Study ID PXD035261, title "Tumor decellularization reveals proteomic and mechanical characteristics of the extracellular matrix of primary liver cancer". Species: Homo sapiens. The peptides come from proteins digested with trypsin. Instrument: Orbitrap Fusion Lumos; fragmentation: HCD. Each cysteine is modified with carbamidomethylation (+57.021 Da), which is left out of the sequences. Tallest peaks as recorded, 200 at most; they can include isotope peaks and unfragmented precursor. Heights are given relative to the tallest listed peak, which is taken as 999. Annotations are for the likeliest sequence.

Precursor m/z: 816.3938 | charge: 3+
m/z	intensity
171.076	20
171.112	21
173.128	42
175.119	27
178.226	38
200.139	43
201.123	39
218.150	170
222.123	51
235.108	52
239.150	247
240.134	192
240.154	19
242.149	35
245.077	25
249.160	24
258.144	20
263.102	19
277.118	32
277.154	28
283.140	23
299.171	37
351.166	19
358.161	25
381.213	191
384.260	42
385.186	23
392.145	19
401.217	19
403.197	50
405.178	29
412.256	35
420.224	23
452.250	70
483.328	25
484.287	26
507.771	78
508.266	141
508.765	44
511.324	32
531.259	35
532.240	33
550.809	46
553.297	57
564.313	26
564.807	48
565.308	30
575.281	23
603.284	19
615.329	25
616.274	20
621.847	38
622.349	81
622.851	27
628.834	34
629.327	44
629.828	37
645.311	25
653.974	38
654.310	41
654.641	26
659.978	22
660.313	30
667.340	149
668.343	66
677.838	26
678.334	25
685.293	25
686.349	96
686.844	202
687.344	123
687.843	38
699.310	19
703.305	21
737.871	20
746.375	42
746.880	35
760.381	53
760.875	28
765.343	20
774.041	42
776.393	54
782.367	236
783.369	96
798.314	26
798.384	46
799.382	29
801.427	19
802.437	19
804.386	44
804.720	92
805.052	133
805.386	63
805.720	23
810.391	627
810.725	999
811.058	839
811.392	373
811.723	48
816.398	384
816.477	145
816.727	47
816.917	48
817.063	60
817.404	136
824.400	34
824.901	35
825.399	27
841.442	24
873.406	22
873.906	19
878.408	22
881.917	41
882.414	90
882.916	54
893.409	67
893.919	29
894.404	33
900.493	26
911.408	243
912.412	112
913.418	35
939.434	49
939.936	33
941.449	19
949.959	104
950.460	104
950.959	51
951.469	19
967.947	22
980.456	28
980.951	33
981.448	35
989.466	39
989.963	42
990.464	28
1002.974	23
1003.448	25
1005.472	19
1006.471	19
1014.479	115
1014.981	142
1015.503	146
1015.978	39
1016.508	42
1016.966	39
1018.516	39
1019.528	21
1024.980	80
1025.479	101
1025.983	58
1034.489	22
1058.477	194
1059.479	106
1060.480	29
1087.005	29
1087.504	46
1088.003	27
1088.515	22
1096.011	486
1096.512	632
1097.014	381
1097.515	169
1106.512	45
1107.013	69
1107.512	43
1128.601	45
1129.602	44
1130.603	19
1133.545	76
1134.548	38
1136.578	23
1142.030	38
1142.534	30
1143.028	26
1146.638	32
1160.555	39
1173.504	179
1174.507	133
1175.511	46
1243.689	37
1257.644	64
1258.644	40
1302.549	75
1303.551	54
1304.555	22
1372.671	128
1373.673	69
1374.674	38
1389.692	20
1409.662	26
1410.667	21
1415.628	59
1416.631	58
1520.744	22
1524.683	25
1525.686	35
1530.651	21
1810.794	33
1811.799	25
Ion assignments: 200.139 (y2-H2O), 201.123 (y2-NH3), 218.150 (y2), 235.108 (AY internal), 239.150 (b2-H2O), 240.134 (b2-NH3), 240.154 (b2-H2O isotope), 245.077 (ED internal), 263.102 (DF internal), 277.118 (FE internal), 277.154 (y5 2+), 358.161 (DLE internal), 381.213 (y3), 392.145 (EDF internal), 401.217 (b6-NH3 2+), 403.197 (b3-NH3), 420.224 (b3), 452.250 (y4), 484.287 (LRVD internal), 507.771 (b8-H2O 2+), 508.266 (b8-NH3 2+), 508.765 (b8-NH3 2+ isotope), 531.259 (b4-H2O), 532.240 (b4-NH3), 553.297 (y5), 564.313 (b9-H2O 2+), 564.807 (b9-NH3 2+), 565.308 (b9-NH3 2+ isotope), 628.834 (b10-H2O 2+), 629.327 (b10-NH3 2+), 629.828 (b10-NH3 2+ isotope), 667.340 (y6), 668.343 (y6 isotope), 686.349 (b11-H2O 2+), 686.844 (b11-NH3 2+), 687.344 (b11-NH3 2+ isotope), 687.843 (b11-NH3 2+ 2nd isotope), 699.310 (y12-H2O 2+), 760.381 (b12-NH3 2+), 765.343 (y7-NH3), 782.367 (y7), 783.369 (y7 isotope), 801.427 (b6-NH3), 802.437 (b6-NH3 isotope), 810.391 (p-H2O 3+), 810.725 (p-H2O 3+ isotope), 811.058 (p-H2O 3+ 2nd isotope), 811.392 (p-H2O 3+ 3rd isotope), 816.398 (p 3+), 816.727 (p 3+ isotope), 817.063 (p 3+ 2nd isotope), 817.404 (p 3+ 3rd isotope), 824.400 (b13-H2O 2+), 824.901 (b13-H2O 2+ isotope), 825.399 (b13-H2O 2+ 2nd isotope), 881.917 (b14-H2O 2+), 882.414 (b14-NH3 2+), 882.916 (b14-NH3 2+ isotope), 893.409 (y15 2+), 893.919 (y15 2+ isotope), 900.493 (b7-NH3), 911.408 (y8), 912.412 (y8 isotope), 913.418 (y8 2nd isotope), 939.434 (b15-NH3 2+), 939.936 (b15-NH3 2+ isotope), 941.449 (y16-NH3 2+), 949.959 (y16 2+), 950.460 (y16 2+ isotope), 950.959 (y16 2+ 2nd isotope), 951.469 (y16 2+ 3rd isotope), 989.466 (b16-H2O 2+), 989.963 (b16-H2O 2+ isotope), 990.464 (b16-H2O 2+ 2nd isotope), 1005.472 (y17-H2O 2+), 1014.479 (y17 2+), 1014.981 (y17 2+ isotope), 1024.980 (b17-H2O 2+), 1025.479 (b17-H2O 2+ isotope), 1025.983 (b17-H2O 2+ 2nd isotope), 1058.477 (y9), 1059.479 (y9 isotope), 1060.480 (y9 2nd isotope), 1087.005 (y18-H2O 2+), 1087.504 (y18-NH3 2+), 1088.003 (y18-NH3 2+ isotope), 1096.011 (y18 2+), 1096.512 (y18 2+ isotope), 1097.014 (y18 2+ 2nd isotope), 1097.515 (y18 2+ 3rd isotope), 1106.512 (b18-H2O 2+), 1107.013 (b18-NH3 2+), 1107.512 (b18-NH3 2+ isotope), 1128.601 (b9-NH3), 1129.602 (b9-NH3 isotope), 1130.603 (b9-NH3 2nd isotope), 1142.030 (b19-H2O 2+), 1142.534 (b19-H2O 2+ isotope), 1143.028 (b19-H2O 2+ 2nd isotope), 1173.504 (y10), 1174.507 (y10 isotope), 1175.511 (y10 2nd isotope), 1257.644 (b10-NH3), 1258.644 (b10-NH3 isotope), 1302.549 (y11), 1303.551 (y11 isotope), 1304.555 (y11 2nd isotope), 1372.671 (b11-NH3), 1373.673 (b11-NH3 isotope), 1374.674 (b11-NH3 2nd isotope), 1389.692 (b11), 1415.628 (y12), 1416.631 (y12 isotope), 1530.651 (y13)
Putative IDs:
1) QKYELRVDLEDFEN[Deamidated]NTAYAK | probable, 95%
Mods: deamidation on N14
Elemental formula: C108H163N27O38
Explained intensity: 79%
Bond coverage: 16 of 19
Source protein: Microfibril-associated glycoprotein 4 (MFAP4, P55083)
Residues: 124-143
Precursor neutral mass: 2446.160 Da
Residues the ladder does not order: Q1-K2, R6-V7, A19-K20